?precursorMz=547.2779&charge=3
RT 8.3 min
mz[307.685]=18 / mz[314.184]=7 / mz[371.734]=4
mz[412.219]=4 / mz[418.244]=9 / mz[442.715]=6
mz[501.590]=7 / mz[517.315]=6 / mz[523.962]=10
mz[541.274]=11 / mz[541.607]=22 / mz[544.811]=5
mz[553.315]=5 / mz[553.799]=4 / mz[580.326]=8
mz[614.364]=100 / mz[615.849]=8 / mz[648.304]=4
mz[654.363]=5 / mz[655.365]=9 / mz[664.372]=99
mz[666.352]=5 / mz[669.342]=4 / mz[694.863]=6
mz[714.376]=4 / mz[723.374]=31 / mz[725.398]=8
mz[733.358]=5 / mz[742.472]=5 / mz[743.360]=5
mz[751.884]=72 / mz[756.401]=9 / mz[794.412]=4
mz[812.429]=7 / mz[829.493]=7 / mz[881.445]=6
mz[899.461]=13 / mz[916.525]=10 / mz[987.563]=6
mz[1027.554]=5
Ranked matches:
1) HGGGPQHGRPAAAAAER (0.90)
Elemental formula: C67H106N28O21
Calculated mass: 1638.8087 Da
Matched intensity: 32%
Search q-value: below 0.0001
Protein: DUF2058 family protein (MXAN_1417, Q1DCE9)
Location: 94-110
Species: Myxococcus xanthus
Order not fixed by the main ion series: P5-Q6, H7-R9, P10-E16
Explained peaks: 442.715: b9^2, 501.590: y16^3, 541.274: prec-H2O^3, 541.607: prec-NH3^3, 553.799: y11^2, 666.352: y13^2, 694.863: y14^2, 723.374: y15^2, 733.358: b16^2, 751.884: y16^2, 756.401: y8
Another precursor seems to contribute: AGGKPAATASSKPVAATR, 3+, precursor 547.64. Ions: 314.184: b4, 418.244: y4, 614.364: y6, 654.363: b8, 725.398: b9, 812.429: b10, 829.493: y8, 899.461: b11, 916.525: y9, 987.563: y10, 1027.554: b12

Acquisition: Species sampled: Myxococcus xanthus DK 1622. The study asks how the phosphorylated single-domain response regulator EpsW activates exopolysaccharide biosynthesis in Myxococcus xanthus. It compares whole-cell proteomes of an epsW deletion mutant and wild type, and uses MiniTurbo proximity labelling (mTurbo-EpsW versus an sfGFP-mTurbo control) in wild type, difE and difD difG mutant backgrounds to find EpsW interaction partners. The sample: strain: DK1622 background; material: cells. The peptides come from proteins digested with trypsin. Instrument: Orbitrap Exploris 480 (fragmentation by HCD).